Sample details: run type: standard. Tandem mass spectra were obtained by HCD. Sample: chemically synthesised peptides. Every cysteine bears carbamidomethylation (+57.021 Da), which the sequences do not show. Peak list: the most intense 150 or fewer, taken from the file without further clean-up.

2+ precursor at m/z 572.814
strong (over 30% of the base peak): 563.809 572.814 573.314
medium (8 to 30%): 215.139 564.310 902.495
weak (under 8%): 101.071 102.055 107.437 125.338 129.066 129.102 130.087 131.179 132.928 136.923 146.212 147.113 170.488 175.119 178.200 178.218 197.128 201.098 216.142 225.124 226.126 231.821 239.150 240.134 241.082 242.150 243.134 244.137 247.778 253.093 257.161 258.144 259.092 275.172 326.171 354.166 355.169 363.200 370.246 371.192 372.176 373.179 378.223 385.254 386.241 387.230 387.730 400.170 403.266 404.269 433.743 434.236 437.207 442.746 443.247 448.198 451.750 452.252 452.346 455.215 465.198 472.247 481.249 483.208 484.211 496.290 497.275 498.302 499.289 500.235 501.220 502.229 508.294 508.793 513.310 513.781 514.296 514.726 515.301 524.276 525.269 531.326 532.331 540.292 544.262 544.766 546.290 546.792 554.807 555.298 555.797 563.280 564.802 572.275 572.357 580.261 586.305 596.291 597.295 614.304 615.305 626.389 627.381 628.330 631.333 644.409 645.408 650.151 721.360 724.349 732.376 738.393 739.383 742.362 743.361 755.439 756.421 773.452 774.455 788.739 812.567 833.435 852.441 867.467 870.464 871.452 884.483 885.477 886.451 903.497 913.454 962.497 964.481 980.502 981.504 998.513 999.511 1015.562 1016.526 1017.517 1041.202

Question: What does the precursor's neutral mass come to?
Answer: 1143.613 Da, the result of (m/z minus 1.00728) times 2.

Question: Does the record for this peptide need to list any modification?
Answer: No, nothing to report.

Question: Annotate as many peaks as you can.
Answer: 147.113 -> y_1, 275.172 -> y_2, 403.266 -> y_3, 531.326 -> y_4, 644.409 -> y_5, 773.452 -> y_6, 387.230 -> y_6++, 902.495 -> y_7, 451.750 -> y_7++, 508.294 -> y_8++, 243.134 -> b_2, 372.176 -> b_3, 501.220 -> b_4, 614.304 -> b_5, 742.362 -> b_6, 870.464 -> b_7, 998.513 -> b_8, 129.102 -> y_1-H2O, 130.087 -> y_1-NH3, 257.161 -> y_2-H2O, 258.144 -> y_2-NH3, 385.254 -> y_3-H2O, 386.241 -> y_3-NH3, 514.296 -> y_4-NH3, 627.381 -> y_5-NH3, 755.439 -> y_6-H2O, 756.421 -> y_6-NH3, 378.223 -> y_6-H2O++, 884.483 -> y_7-H2O, 442.746 -> y_7-H2O++, 499.289 -> y_8-H2O++, 225.124 -> b_2-H2O, 354.166 -> b_3-H2O, 483.208 -> b_4-H2O, 596.291 -> b_5-H2O, 724.349 -> b_6-H2O, 852.441 -> b_7-H2O, 980.502 -> b_8-H2O, 102.055 -> a_1, 215.139 -> a_2, 586.305 -> a_5, 563.809 -> p-H2O++, 572.814 -> p++, 241.082 -> int(EE-H2O), 242.150 -> int(LQ), 259.092 -> int(EE), 370.246 -> int(LQK), 371.192 -> int(ELQ), 498.302 -> int(LQKQ), 500.235 -> int(EELQ), 101.071 -> immonium Q, 216.142 -> a_2 isotope, 226.126 -> b_2-H2O isotope, 244.137 -> b_2 isotope, 355.169 -> b_3-H2O isotope, 373.179 -> b_3 isotope, 387.730 -> y_6++ isotope, 404.269 -> y_3 isotope, 443.247 -> y_7-H2O++ isotope, 452.252 -> y_7++ isotope, 484.211 -> b_4-H2O isotope, 508.793 -> y_8++ isotope, 515.301 -> y_4-NH3 isotope, 532.331 -> y_4 isotope, 564.310 -> p-H2O++ isotope, 573.314 -> p++ isotope, 597.295 -> b_5-H2O isotope, 615.305 -> b_5 isotope, 645.408 -> y_5 isotope, 743.361 -> b_6 isotope, 774.455 -> y_6 isotope, 903.497 -> y_7 isotope, 981.504 -> b_8-H2O isotope, 999.511 -> b_8 isotope

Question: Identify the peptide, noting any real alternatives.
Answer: EIEELQKQK (prob. 99%)